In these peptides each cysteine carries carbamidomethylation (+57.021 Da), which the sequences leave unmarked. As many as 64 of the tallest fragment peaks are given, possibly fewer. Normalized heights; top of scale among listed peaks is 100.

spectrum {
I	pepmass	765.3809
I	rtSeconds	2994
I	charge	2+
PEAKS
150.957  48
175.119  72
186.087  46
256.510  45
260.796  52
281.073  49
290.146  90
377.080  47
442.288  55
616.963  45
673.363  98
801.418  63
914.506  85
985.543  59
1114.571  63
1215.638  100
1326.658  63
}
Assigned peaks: y1+ +R 175.119 | y5+ 673.363 | y6+ +Q 801.418 | y7+ +L 914.506 | y8+ +A 985.543 | y9+ +E 1114.571 | y10+ +T 1215.638 | b2+ +GQ 186.087 | y11-H2O+ 1326.658
Top hit: GQETEALQEQLQR
Probability correct: 0.99
Modifications: none; Theoretical neutral mass: 1528.7481 Da; Precursor error: -0.6 ppm; Cleavages seen: 8 of 12; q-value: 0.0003; Source protein: Rab-interacting lysosomal protein (RILP, Q96NA2); Residues: 138-150; Taxon: Homo sapiens; Neutral mass: 1528.747 Da

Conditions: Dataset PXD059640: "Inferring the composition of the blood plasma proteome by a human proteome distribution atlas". This sample is of Homo sapiens origin. The digesting enzyme was trypsin. The mass spectrometer used was Q Exactive, with HCD as the fragmentation method.